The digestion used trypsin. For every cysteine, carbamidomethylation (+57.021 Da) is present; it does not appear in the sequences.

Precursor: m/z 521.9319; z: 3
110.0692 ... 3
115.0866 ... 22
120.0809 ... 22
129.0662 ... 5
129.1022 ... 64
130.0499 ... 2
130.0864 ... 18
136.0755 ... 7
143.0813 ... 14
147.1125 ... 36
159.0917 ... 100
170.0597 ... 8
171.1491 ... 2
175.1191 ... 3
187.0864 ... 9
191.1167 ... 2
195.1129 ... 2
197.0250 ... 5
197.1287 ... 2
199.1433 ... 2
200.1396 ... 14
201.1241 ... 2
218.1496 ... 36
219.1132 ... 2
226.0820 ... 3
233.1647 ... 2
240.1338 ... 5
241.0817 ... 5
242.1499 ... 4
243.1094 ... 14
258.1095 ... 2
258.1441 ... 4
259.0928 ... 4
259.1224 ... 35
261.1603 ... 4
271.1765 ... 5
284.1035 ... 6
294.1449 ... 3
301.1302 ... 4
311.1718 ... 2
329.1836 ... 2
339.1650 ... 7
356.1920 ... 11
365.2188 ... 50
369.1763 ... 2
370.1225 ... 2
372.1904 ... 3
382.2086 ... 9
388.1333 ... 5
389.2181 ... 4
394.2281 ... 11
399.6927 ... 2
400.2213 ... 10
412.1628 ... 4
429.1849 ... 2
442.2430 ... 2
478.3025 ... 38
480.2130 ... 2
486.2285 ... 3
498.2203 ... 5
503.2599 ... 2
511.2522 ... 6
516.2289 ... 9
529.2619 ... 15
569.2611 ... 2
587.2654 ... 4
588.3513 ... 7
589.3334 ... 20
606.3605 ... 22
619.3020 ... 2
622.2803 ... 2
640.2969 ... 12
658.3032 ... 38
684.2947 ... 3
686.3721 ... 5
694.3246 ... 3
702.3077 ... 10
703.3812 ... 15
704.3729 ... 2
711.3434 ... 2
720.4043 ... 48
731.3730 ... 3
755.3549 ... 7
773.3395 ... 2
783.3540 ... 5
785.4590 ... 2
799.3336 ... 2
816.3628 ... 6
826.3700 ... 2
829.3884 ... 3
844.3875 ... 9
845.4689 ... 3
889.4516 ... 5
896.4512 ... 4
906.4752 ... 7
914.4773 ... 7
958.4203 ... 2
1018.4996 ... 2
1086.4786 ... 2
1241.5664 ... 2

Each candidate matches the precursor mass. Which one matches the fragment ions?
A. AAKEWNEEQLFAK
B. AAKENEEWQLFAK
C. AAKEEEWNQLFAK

AAKEEEWNQLFAK (C). The b and y ions that match come to 12 for A, 11 for B and 15 for C.

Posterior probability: 99%
Annotated peaks:
ion	m/z
a2	115.0866
imm F	120.0809
y1-H2O	129.1022
y1-NH3	130.0864
b2	143.0813
y1	147.1125
imm W	159.0917
FA-CO internal	191.1167
y2-H2O	200.1396
y2-NH3	201.1241
y2	218.1496
FA internal	219.1132
LF-CO internal	233.1647
KE-H2O internal	240.1338
EE-H2O internal	241.0817
QL internal	242.1499
NQ internal	243.1094
KE internal	258.1441
EE internal	259.0928
LF internal	261.1603
b3	271.1765
WN internal	301.1302
AKE-H2O internal	311.1718
AKE internal	329.1836
NQL internal	356.1920
y3	365.2188
EEE-H2O internal	370.1225
b4-H2O	382.2086
EEE internal	388.1333
QLF internal	389.2181
b4	400.2213
WNQ internal	429.1849
y4	478.3025
NQLF internal	503.2599
b5-H2O	511.2522
KEEE internal	516.2289
b5	529.2619
y5-NH3	589.3334
y5	606.3605
b6-H2O	640.2969
b6	658.3032
y6-NH3	703.3812
y6	720.4043
b7-H2O	826.3700
b7	844.3875
y7-NH3	889.4516
y7	906.4752
b8	958.4203
y8-NH3	1018.4996
b9	1086.4786